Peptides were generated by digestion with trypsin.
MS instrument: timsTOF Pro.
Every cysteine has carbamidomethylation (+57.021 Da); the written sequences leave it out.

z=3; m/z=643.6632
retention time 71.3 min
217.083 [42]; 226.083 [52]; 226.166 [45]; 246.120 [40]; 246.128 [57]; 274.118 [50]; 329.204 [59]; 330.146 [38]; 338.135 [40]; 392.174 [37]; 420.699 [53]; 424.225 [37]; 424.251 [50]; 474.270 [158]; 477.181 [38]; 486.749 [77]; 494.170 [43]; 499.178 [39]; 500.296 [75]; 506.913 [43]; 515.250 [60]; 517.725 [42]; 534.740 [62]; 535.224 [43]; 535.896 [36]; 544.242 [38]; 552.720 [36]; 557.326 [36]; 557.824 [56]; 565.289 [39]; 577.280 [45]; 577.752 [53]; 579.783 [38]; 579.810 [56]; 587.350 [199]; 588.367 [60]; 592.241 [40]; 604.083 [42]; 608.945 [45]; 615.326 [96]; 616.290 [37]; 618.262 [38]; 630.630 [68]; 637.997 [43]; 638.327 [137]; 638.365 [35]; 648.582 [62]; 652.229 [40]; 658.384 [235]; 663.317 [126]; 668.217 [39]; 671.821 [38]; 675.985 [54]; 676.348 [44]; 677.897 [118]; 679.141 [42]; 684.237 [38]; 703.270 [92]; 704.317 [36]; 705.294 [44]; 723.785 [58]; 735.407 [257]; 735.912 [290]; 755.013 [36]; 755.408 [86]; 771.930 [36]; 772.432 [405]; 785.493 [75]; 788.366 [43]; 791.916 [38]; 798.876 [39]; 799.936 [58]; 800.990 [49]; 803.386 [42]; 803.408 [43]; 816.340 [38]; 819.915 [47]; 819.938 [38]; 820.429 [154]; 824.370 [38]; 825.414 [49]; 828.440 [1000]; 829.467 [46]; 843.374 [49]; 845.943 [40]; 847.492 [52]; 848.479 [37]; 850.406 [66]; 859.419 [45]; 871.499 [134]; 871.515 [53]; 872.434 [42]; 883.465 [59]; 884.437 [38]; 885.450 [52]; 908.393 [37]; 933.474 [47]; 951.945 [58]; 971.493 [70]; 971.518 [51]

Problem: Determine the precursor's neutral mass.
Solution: With 1.00728 as the proton mass, (m/z − 1.00728) × 3 = 1927.968 Da.

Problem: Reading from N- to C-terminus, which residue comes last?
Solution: Arginine (R)

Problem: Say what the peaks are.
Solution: [(246.120, "a2"), (274.118, "b2"), (474.270, "y4"), (500.296, "y9^2"), (557.326, "y10^2"), (587.350, "y5"), (637.997, "prec-NH3^3"), (658.384, "y6"), (663.317, "b12-NH3^2"), (671.821, "b12^2"), (677.897, "y12^2"), (703.270, "b6"), (735.407, "y13^2"), (735.912, "y13^2+i"), (755.408, "y7-NH3"), (772.432, "y7"), (799.936, "y14^2"), (816.340, "b7"), (819.915, "y15-NH3^2"), (828.440, "y15^2"), (871.499, "y8")]

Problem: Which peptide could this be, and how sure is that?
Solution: SWGEDQLNKVNALLDAR
Estimated confidence: very high

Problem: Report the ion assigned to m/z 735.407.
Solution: The peak at m/z 735.407 is the ion y13^2, which here means the last 13 residues (DQLNKVNALLDAR), charge 2+.

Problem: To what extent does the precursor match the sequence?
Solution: Compared with the calculated m/z (643.6657), the error amounts to -3.8 ppm.

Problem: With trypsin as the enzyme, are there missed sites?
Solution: The number of missed sites is 1: after K9.

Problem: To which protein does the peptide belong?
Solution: HAT C-terminal dimerisation domain-containing protein (QVE165_LOCUS27971, A0A814ZER7, Adineta steineri), residues 33 to 49 (shared; other genes: 2).